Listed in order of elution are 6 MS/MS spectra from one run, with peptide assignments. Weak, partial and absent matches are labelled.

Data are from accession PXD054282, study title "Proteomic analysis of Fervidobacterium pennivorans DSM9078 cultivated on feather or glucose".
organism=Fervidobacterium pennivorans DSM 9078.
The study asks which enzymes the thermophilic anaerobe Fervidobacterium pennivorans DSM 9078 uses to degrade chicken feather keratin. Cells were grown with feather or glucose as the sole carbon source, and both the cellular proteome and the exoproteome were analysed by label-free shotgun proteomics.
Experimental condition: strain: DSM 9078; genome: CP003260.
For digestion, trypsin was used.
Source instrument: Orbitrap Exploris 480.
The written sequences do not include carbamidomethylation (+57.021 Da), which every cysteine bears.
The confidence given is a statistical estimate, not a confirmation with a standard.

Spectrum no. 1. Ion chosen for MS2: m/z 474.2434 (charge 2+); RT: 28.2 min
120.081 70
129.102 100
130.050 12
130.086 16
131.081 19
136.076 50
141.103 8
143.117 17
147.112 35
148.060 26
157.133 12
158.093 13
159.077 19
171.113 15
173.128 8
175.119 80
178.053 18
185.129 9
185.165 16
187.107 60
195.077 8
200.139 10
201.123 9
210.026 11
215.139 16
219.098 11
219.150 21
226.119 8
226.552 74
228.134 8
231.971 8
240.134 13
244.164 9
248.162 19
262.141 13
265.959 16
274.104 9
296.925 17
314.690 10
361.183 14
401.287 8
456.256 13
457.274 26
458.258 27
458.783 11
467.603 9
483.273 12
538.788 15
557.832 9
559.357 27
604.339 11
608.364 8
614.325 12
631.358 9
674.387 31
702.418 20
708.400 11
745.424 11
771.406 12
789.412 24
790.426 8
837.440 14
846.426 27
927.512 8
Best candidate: no peptide assigned

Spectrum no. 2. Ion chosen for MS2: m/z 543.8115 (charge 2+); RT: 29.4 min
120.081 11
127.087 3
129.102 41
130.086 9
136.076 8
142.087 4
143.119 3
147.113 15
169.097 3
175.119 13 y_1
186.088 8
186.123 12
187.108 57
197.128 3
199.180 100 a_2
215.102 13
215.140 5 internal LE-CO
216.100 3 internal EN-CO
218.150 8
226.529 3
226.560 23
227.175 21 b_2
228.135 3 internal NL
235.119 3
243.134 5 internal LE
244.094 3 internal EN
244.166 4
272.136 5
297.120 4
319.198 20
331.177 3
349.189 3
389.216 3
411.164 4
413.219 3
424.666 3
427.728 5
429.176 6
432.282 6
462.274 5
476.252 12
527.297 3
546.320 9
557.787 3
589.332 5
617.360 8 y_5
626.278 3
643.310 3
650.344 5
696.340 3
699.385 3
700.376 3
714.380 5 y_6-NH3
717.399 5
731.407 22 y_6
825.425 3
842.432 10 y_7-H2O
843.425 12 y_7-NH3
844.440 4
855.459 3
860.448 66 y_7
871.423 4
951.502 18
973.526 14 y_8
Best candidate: LLENLESIR - probable, 90%
Explained intensity: 43%
Order not shown by the fragments: L5-I8

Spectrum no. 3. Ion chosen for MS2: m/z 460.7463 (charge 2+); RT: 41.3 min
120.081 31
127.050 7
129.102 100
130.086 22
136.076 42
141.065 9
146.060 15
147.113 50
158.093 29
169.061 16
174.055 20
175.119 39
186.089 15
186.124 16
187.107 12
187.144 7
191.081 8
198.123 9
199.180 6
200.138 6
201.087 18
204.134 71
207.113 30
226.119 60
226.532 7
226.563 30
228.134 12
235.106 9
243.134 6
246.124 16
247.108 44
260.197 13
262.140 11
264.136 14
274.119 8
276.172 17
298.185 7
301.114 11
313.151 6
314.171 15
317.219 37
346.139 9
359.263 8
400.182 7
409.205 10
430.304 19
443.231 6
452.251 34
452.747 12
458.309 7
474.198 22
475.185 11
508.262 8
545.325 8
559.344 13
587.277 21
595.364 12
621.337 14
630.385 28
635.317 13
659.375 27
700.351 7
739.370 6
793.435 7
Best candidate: none found

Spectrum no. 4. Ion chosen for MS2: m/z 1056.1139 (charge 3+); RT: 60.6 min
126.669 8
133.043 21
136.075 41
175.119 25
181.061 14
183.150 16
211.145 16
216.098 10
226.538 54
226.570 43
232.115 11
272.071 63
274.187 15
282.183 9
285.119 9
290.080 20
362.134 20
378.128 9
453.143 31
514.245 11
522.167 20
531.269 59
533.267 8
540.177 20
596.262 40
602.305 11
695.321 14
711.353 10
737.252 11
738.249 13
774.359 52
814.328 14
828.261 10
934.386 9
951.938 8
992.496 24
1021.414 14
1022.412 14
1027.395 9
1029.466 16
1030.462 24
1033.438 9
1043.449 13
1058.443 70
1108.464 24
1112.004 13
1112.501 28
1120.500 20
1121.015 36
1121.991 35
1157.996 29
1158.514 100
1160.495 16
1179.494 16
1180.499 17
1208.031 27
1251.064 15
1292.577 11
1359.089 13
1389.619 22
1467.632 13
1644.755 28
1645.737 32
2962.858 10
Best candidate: unknown

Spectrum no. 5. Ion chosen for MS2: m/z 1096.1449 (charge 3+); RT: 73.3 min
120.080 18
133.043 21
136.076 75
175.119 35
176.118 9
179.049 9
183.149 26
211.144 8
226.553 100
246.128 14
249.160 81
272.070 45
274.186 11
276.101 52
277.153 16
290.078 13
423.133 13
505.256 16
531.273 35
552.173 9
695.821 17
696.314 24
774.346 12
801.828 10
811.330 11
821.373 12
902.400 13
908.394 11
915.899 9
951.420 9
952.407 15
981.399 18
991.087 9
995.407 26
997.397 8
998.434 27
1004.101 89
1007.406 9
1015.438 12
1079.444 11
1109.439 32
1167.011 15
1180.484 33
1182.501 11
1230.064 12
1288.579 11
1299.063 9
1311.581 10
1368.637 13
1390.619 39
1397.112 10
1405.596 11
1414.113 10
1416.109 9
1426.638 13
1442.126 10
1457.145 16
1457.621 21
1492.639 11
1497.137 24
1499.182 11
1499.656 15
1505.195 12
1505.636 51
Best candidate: no peptide assigned

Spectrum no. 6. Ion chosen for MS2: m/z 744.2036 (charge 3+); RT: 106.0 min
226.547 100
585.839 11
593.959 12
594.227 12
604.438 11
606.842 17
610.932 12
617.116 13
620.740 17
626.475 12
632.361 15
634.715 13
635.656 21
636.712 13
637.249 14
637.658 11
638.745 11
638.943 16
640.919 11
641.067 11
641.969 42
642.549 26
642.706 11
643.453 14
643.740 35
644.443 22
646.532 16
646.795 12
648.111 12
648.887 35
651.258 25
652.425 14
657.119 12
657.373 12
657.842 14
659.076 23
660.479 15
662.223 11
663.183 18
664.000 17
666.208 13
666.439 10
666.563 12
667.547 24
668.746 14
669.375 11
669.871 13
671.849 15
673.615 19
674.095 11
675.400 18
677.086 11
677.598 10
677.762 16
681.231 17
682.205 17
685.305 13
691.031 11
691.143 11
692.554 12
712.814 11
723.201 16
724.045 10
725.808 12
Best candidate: unidentified